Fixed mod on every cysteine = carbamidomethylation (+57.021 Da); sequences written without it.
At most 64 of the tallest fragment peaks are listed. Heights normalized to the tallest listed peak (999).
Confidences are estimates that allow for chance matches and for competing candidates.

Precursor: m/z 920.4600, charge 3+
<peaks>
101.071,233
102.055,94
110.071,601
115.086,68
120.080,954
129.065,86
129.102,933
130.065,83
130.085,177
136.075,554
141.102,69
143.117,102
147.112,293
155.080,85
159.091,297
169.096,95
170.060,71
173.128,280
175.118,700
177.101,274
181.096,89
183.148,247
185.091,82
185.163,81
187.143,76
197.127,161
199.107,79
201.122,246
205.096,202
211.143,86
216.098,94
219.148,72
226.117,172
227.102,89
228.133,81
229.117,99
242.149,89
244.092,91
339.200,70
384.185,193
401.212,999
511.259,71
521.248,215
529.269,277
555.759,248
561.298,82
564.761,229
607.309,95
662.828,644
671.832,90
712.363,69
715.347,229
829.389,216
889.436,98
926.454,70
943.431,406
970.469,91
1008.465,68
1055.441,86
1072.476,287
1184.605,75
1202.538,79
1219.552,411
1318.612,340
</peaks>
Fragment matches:
y1 +R: 175.118
y3 +PE: 401.212
y4 +Q: 529.269
y5 +W: 715.347
y6 +N: 829.389
y7 +N: 943.431
y8 +E: 1072.476
y9 +F: 1219.552
y10 +V: 1318.612
b2 +GF: 205.096
b5 +IKD: 561.298
b8 +VHE: 926.454
b9++ +D: 521.248
b10++ +S: 564.761
b12++ +LT: 671.832
y3-NH3: 384.185
y4-H2O: 511.259
y8-NH3: 1055.441
b10-H2O++: 555.759
b12-H2O++: 662.828
b13-H2O++: 712.363
a2: 177.101
int(SL-CO): 173.128
int(PE-CO): 199.107
int(SL): 201.122
int(EN-CO): 216.098
int(QP): 226.117
int(PE): 227.102
int(EN): 244.092
immonium Q: 101.071
immonium E: 102.055
immonium H: 110.071
immonium F: 120.080
immonium W: 159.091
Potential peptides:
#1 GFIKDVHEDSLTVVFENNWQPER | 0.90
Bond coverage: 15 of 22
Species: Homo sapiens
Neutral mass: 2758.358 Da
Residues whose order the peaks leave open: G1-F2, I3-D5, V6-E8, L11-T12, P21-E22

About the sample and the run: The sample is from Homo sapiens. Cultured ZR-75-1 cells fractionated into cytoplasmic fraction, proteins digested with trypsin, label-free LC-MS/MS on a Q Exactive; duplicate injections per sample. Sample details: strain: ZR-75-1; material: cultured breast cancer cells; health: breast carcinoma cell line; method: label-free LC-MS/MS, Q Exactive. Enzyme used for proteolysis: trypsin. The data were collected using HCD fragmentation.